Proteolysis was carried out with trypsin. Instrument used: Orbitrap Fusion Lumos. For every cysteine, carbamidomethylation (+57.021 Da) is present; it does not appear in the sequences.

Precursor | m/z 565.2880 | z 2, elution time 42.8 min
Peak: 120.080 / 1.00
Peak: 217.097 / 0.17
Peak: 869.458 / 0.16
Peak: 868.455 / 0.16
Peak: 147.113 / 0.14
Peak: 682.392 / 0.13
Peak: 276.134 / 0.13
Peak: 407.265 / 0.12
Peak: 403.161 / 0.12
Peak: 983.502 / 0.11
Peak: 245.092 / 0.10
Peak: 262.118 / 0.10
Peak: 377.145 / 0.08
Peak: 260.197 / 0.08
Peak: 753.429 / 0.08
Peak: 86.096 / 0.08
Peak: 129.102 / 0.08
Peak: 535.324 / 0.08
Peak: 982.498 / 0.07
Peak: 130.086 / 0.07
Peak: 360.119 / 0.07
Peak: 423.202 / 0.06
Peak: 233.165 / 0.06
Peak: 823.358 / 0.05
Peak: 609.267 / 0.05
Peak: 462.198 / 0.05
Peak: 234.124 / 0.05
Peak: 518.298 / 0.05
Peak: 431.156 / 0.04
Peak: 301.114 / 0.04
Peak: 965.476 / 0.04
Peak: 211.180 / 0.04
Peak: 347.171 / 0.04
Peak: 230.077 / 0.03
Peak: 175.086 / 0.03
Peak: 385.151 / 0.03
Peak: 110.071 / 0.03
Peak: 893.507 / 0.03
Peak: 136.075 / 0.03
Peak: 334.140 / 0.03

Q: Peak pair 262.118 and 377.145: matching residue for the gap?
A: The spacing of 115.027 matches aspartate (D), whose residue mass is 115.027.

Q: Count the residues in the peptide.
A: The peptide is 9 residues long.

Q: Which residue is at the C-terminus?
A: Lysine (K)

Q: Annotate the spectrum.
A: y1 at 147.113, y2 at 260.197, y3 at 407.265, y4 at 535.324, y5 at 682.392, y6 at 753.429, y7 at 868.455, y8 at 982.498, b2 at 262.118, b3 at 377.145, y1-H2O at 129.102, y1-NH3 at 130.086, y4-NH3 at 518.298, y8-NH3 at 965.476, b2-NH3 at 245.092, b3-NH3 at 360.119, b4-NH3 at 431.156, a2 at 234.124, int(ND) at 230.077, int(FQ) at 276.134, int(NDA) at 301.114, int(DAF) at 334.140, int(AFQ) at 347.171, int(FQF) at 423.202, int(DAFQ) at 462.198, Imm-L/I at 86.096, Imm-F at 120.080, y7 iso1 at 869.458

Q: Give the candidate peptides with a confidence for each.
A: FNDAFQFIK
Conf.: very high

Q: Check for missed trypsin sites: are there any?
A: No, none.

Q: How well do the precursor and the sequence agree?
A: m/z (calc) = 565.2875; error = +0.9 ppm.